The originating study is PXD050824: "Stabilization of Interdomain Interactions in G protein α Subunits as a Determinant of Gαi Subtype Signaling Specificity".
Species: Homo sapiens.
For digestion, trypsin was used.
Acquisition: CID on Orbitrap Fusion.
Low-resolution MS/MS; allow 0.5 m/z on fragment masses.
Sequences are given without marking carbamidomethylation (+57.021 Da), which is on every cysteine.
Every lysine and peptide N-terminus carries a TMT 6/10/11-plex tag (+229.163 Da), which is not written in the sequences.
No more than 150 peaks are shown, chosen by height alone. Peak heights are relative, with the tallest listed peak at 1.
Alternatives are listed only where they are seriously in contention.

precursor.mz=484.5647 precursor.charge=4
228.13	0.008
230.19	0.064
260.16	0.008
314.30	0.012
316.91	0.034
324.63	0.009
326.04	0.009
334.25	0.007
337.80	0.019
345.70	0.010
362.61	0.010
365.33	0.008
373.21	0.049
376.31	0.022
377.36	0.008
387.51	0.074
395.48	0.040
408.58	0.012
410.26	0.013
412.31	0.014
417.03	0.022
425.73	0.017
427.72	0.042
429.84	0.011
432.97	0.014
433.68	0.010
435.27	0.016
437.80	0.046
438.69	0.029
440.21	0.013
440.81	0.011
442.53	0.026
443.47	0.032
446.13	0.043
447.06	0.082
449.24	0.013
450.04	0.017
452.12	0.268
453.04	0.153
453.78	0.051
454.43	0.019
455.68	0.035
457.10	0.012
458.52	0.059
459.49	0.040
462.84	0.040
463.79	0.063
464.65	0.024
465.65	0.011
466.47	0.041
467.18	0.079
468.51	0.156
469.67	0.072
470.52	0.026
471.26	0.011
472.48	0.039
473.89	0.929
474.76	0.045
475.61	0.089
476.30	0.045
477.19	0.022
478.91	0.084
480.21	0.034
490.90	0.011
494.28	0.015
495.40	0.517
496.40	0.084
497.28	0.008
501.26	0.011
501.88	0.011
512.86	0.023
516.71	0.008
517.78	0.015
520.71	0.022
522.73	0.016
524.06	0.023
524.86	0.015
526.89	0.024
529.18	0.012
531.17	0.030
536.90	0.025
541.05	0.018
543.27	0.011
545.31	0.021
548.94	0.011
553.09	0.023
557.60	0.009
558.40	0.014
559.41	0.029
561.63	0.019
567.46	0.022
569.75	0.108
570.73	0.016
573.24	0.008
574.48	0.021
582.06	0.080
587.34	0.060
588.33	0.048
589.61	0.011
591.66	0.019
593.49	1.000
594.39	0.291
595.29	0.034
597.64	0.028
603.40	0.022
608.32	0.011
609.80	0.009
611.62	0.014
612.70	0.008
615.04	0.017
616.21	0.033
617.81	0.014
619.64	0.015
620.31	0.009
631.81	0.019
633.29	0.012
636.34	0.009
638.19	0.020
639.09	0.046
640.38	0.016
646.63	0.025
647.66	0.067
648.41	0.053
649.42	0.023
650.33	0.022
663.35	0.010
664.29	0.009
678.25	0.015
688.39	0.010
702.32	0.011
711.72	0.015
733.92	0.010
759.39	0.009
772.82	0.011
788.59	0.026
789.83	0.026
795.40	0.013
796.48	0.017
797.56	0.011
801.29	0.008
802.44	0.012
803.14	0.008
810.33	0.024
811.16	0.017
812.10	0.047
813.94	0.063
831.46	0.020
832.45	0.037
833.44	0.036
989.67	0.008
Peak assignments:
y1+ +K 376.31
y5++ 473.89
b5++ 495.40
y1+ isotope 377.36
Peptide candidates:
#1 SKVTN[Deamidated]GVGKK, 0.95
PTMs: deamidation on N5 | Error: -2.0 ppm | Explained intensity: 21% | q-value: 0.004 | Source protein: Phosphatidylserine synthase 1 (PTDSS1, P48651) | Residues: 464-473